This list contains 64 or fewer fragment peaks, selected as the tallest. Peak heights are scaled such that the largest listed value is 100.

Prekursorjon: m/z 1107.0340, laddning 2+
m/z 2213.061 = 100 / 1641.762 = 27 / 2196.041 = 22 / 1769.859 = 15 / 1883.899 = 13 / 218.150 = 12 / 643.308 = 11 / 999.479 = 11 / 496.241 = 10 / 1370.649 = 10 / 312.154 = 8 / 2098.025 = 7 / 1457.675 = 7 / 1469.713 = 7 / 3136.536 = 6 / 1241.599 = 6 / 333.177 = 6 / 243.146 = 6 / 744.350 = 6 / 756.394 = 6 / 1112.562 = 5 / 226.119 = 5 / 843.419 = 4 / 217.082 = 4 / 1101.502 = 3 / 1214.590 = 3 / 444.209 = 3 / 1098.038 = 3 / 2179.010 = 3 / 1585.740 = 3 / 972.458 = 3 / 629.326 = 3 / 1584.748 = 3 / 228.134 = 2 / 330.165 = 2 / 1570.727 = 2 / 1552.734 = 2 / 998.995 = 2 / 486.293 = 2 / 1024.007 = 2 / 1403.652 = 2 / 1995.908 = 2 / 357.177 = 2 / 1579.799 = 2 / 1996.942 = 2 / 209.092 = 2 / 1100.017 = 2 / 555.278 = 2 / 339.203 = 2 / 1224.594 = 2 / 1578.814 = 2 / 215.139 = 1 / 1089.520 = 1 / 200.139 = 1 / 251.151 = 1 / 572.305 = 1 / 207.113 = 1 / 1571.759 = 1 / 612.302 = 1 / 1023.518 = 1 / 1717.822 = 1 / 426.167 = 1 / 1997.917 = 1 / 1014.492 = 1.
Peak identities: {"y2": 218.15, "y3": 333.18, "y4": 496.24, "y5": 643.31, "y6": 756.39, "y8": 999.48, "y9": 1112.56, "y10": 1241.60, "y11": 1370.65, "y12": 1469.71, "y13": 1584.75, "y14": 1641.76, "y15": 1769.86, "y16": 1883.90, "y17++": 999.00, "y18": 2098.03, "b2": 217.08, "b3": 330.17, "b4": 444.21, "b5": 572.31, "b6": 629.33, "b7": 744.35, "b8": 843.42, "b9": 972.46, "b10": 1101.50, "b11": 1214.59, "b13": 1457.68, "b15": 1717.82, "b17": 1995.91, "y2-H2O": 200.14, "b3-H2O": 312.15, "b5-NH3": 555.28, "b6-NH3": 612.30, "precursor-H2O++": 1098.04, "precursor": 2213.06, "int(TI)": 215.14, "int(IN)": 228.13, "int(NK)": 243.15, "int(EIN)": 357.18, "int(FYD)": 426.17, "y13 iso1": 1585.74}
Plausible peptides: {"DTINKGDVEEINELFYDAK": "99%"}
Formula: C97H149N23O36
Precursor error: -0.1 ppm
Explained intensity: 83%
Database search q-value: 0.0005
Protein match: RuvB-like helicase (NEMVEDRAFT_v1g186514, A7S760)
Protein positions: 422-440
Organism: Nematostella vectensis
Observed mass: 2212.053 Da

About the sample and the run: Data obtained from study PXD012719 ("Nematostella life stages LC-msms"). Origin (species): Nematostella vectensis. Cleavage enzyme: trypsin. MS instrument: Q Exactive. Charge deconvolution was applied to those fragments whose charge was readable.